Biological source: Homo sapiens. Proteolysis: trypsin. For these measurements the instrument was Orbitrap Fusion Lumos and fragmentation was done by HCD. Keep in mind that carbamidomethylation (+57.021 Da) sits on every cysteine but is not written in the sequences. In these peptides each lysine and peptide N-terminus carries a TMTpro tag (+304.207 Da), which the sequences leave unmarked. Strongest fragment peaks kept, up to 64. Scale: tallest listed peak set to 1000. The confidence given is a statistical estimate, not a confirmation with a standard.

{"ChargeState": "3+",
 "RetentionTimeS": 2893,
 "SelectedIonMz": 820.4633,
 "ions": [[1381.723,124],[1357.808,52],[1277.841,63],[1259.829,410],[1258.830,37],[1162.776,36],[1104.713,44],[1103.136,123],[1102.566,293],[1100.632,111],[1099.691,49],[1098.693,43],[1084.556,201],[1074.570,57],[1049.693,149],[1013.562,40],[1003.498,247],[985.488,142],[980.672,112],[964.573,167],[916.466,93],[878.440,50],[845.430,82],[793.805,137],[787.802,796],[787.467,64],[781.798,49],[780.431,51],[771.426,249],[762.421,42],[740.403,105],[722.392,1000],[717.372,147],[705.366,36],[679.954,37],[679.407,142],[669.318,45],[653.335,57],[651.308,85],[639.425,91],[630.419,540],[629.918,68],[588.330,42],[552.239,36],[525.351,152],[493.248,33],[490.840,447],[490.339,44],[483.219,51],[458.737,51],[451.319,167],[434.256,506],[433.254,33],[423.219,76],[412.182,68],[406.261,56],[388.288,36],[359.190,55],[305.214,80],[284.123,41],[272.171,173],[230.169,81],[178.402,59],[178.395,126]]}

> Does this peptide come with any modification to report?
Yes, the following: phosphorylation on S11.

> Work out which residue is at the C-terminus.
K, lysine.

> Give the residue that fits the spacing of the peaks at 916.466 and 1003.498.
Difference 87.032, in line with serine (S) (residue mass 87.032).

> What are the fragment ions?
precursor-H3PO4^3 787.802, y6-H3PO4^2 630.419, b1 434.256, y3^2 490.840, y6-H3PO4 1259.829, b8 1102.566, b7 1003.498, b8-H2O 1084.556, y1 451.319, y13-H3PO4^2 964.573, y4-H3PO4^2 525.351, y4-H3PO4 1049.693, b4 717.372, y6^2 679.407, b7-H2O 985.488, b11-H3PO4 1381.723, y3 980.672, b6 916.466, b5 845.430, cleaved tag 305.214, int(PGEQ) 412.182, a8 1074.570, a1 406.261, y6 1357.808, int(PGEQA) 483.219, b3 588.330, int(PGE) 284.123, y13^2 1013.562, y7-H3PO4^2 679.954, y5-H3PO4 1162.776

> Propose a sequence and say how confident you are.
1) EPGEQASVPLS(+79.97)PKK	99%